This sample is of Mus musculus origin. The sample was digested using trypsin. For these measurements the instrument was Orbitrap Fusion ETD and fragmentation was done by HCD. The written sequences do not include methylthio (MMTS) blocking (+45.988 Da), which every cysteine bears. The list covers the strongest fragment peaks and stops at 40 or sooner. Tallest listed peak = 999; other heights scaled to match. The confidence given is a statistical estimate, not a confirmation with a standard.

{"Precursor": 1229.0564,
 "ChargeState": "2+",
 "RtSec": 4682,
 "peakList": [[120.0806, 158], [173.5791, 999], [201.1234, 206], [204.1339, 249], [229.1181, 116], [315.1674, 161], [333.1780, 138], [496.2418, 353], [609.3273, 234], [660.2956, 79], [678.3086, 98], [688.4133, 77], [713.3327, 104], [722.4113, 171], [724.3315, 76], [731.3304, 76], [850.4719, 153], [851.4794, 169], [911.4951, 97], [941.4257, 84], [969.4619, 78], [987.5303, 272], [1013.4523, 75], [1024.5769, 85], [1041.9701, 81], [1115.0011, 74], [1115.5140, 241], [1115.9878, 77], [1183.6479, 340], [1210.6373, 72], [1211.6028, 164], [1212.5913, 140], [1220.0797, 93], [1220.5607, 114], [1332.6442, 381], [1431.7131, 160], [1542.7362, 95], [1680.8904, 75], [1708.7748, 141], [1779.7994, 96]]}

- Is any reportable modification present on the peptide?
  Modifications to report: none.

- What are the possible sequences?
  {"EVFGSGTACQVCPVHQILYEGK": "99%"}

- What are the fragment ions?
  y11 at 1332.6442, y4 at 496.2418, y10 at 1183.6479, y8 at 987.5303, y2 at 204.1339, y5 at 609.3273, a2 at 201.1234, y6 at 722.4113, y3-H2O at 315.1674, y12 at 1431.7131, imm F at 120.0806, y7 at 850.4719, y14 at 1708.7748, y3 at 333.1780, b2 at 229.1181, precursor-NH3^2+ at 1220.5607, b7 at 678.3086, y15 at 1779.7994, y13-NH3 at 1542.7362, b7-H2O at 660.2956, PVHQIL internal at 688.4133, b8-H2O at 731.3304, y20^2+ at 1115.0011

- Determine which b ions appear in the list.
  b2 and b7.

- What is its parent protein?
  Branched-chain-amino-acid aminotransferase, mitochondrial (Bcat2, O35855), residues 335 to 356.

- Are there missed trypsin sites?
  Zero.